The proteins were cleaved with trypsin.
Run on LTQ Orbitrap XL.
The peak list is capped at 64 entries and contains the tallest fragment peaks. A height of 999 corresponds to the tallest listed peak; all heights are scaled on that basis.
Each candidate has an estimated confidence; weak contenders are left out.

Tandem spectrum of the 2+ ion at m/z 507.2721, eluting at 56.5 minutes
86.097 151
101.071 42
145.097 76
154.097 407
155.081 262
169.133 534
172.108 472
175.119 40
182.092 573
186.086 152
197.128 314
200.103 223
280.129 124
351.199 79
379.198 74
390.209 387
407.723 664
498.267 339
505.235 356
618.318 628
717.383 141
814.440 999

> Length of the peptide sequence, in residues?
Number of residues: 10.

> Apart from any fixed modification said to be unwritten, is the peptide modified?
Nope.

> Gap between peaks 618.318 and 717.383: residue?
The gap equals 99.065 and corresponds to valine (V), which has a residue mass of 99.068.

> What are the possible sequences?
* QAPVLDTGGR 99%

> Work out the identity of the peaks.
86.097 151 imm(L/I)
101.071 42 a_1
145.097 76 ?
154.097 407 ?
155.081 262 ?
169.133 534 PV-CO internal
172.108 472 a_2
175.119 40 y_1
182.092 573 b_2-H2O
186.086 152 ?
197.128 314 PV internal
200.103 223 b_2
280.129 124 b_3-NH3
351.199 79 ?
379.198 74 b_4-NH3
390.209 387 y_4
407.723 664 y_8++
498.267 339 parent-H2O++
505.235 356 y_5
618.318 628 y_6
717.383 141 y_7
814.440 999 y_8

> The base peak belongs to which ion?
The annotation at m/z 814.440 is y_8, which stands for the last 8 residues (PVLDTGGR), charge 1+.

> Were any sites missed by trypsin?
None.

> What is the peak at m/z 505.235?
The peak at m/z 505.235 is y_5: the last 5 residues (DTGGR), charge 1+.